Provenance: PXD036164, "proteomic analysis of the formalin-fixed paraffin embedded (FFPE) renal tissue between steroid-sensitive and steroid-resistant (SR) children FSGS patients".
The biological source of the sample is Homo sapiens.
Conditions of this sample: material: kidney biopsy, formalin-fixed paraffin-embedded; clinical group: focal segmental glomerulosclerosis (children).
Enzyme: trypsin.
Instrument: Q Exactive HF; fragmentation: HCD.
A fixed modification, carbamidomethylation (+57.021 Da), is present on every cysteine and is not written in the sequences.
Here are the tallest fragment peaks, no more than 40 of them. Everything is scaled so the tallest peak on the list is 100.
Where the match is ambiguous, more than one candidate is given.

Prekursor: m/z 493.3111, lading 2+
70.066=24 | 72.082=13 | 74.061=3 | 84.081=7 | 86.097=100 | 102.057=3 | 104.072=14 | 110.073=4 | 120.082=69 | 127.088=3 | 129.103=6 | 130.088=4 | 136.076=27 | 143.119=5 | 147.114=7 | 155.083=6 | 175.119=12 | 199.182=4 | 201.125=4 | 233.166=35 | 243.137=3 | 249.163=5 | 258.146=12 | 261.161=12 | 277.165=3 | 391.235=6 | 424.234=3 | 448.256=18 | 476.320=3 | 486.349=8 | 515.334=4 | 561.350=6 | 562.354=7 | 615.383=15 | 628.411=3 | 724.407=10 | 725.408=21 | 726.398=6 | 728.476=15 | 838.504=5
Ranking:
* SGLLEVLVR (prob. 30%)
* KEILQAGVK (prob. 25%)
* KELNLLQK (prob. 10%)
Annotation (top candidate):
175.12 y1+
486.35 y4+
615.38 y5+
728.48 y6+
258.15 b3+
72.08 immonium V
86.10 immonium L/I
102.06 immonium E